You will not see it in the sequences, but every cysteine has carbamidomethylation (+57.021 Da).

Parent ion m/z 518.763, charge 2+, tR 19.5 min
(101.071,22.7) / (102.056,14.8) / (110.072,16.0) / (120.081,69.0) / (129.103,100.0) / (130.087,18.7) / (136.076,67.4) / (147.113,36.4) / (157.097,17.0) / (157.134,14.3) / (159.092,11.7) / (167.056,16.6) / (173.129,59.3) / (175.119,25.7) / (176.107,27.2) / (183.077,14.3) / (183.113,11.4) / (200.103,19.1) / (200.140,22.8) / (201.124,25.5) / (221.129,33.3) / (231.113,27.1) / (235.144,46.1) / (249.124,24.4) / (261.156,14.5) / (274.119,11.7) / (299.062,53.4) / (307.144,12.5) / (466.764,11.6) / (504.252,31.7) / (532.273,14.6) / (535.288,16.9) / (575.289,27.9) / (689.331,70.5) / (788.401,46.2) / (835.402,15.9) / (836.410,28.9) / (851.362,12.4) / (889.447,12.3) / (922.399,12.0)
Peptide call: FTVNASNAGR - very high, 99%
Share of listed intensity explained: 32% | Bonds covered: 6 of 9 | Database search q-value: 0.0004 | Protein match: Filamin-A-like (LOC116305872, A0A6P8IWE9)
Peaks accounted for: 175.119 -> y1, 504.252 -> y5, 575.289 -> y6, 689.331 -> y7, 788.401 -> y8, 889.447 -> y9, 249.124 -> b2, 231.113 -> b2-H2O, 221.129 -> a2, 120.081 -> imm F

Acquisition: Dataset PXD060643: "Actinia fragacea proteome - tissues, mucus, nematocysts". The sample was taken from Actinia fragacea. Recorded for this sample: extract: SDT buffer protein extract, trypsin digest. Proteolysis was carried out with trypsin. Acquired on Q Exactive HF with HCD.